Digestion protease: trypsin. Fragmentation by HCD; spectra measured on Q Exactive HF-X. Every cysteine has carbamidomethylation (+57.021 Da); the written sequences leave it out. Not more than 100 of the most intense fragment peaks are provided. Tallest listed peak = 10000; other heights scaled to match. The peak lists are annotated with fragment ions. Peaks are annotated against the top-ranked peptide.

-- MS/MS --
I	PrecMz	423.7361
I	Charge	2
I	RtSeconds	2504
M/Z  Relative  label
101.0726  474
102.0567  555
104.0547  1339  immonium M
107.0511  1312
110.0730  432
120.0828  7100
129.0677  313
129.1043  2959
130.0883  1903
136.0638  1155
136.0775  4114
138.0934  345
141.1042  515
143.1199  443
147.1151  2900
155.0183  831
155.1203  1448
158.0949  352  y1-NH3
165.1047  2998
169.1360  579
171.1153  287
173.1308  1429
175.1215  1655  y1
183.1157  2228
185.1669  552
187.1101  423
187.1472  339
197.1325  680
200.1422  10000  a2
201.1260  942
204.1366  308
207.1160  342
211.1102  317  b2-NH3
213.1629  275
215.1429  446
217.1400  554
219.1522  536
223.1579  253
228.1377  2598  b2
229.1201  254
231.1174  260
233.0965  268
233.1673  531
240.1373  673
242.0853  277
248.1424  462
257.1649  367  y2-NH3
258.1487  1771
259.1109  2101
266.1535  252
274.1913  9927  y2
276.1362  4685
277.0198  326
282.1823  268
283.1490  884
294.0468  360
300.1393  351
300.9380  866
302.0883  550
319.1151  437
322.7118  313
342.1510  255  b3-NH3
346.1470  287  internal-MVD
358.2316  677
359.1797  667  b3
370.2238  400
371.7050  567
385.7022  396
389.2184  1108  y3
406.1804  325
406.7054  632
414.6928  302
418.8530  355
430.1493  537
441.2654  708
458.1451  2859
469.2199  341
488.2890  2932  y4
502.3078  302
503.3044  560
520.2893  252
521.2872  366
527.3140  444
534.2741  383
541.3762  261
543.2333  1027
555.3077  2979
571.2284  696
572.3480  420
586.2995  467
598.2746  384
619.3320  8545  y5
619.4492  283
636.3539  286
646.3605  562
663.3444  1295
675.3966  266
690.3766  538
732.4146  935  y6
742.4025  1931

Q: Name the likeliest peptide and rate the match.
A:
* NLMVDVR, high

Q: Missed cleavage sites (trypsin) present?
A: No missed cleavages.

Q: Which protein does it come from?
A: N-acetylmuramic acid 6-phosphate etherase (murQ, A0A1D2KD16, Brochothrix thermosphacta), residues 221 to 227.